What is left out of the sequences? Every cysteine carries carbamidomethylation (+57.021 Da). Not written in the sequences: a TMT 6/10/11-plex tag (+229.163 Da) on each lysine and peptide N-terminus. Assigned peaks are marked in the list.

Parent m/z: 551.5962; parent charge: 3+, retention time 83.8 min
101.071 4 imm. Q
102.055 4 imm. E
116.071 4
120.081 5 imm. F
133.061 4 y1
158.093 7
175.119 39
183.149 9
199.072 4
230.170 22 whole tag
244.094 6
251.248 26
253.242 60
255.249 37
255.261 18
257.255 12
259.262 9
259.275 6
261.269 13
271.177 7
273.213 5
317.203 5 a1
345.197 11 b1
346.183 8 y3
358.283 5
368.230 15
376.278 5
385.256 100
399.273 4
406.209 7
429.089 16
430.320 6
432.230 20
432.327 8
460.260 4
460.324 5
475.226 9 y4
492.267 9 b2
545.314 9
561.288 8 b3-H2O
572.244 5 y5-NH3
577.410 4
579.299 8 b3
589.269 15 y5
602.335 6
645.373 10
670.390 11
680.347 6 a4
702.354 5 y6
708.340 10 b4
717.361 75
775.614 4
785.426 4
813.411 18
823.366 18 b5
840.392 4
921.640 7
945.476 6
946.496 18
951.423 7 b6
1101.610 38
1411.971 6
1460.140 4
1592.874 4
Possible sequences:
- DFSEDQLNEGRN (90%)
Mods: only the fixed ones | Calculated mass: 1651.7641 Da | Mass error: +1.6 ppm | Share of listed intensity explained: 19% | Backbone bonds with an ion: 10 of 11 | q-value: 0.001 | Precursor neutral mass: 1651.767 Da | Specificity: one end was not made by the enzyme | Residues the ladder does not order: G10-R11

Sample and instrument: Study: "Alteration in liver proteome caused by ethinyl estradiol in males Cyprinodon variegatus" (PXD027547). The sample comes from Cyprinodon variegatus. Sample conditions: run type: fraction series; material: liver; sex: male; TMT mix: 5 ethinyl estradiol 100 ng/L pools and 5 solvent control (DMSO) pools; time: 7 days exposure. The digesting enzyme was trypsin. The experiment used LTQ Orbitrap Elite as its mass spectrometer.